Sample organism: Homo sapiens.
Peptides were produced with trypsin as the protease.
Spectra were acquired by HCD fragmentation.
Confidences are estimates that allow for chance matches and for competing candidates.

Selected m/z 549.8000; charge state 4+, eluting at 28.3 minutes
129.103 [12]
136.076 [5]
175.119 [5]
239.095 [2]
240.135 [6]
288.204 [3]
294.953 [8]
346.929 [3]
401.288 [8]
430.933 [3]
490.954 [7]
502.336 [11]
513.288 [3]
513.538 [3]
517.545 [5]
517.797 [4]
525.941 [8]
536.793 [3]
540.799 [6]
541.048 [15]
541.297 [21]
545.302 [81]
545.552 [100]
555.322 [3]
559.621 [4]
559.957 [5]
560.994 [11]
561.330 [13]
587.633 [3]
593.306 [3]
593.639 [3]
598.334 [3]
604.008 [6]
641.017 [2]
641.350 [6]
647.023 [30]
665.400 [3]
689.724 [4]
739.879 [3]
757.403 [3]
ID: EKEEQRGLRKYNYTLLR (prob. 0.90)
Modified residues: none | Chemical formula: C96H158N30O29 | Error: -4.6 ppm | Bonds covered: 9 of 16 | Protein: UBX domain-containing protein 6 (UBXN6, Q9BZV1) | Precursor neutral mass: 2195.171 Da | Order not shown by the fragments: Q5-N12
Peak identities:
ion	m/z
Y immonium	136.076
y1	175.119
b2-H2O	240.135
y2	288.204
y3	401.288
y4	502.336
y16⁴⁺	517.545
y16⁴⁺ isotope	517.797
prec-H2O⁴⁺	545.302
prec-NH3⁴⁺	545.552
y13³⁺	560.994
y13³⁺ isotope	561.330
y14³⁺	604.008
y15³⁺	647.023
y5	665.400
y16³⁺	689.724
b12-H2O²⁺	757.403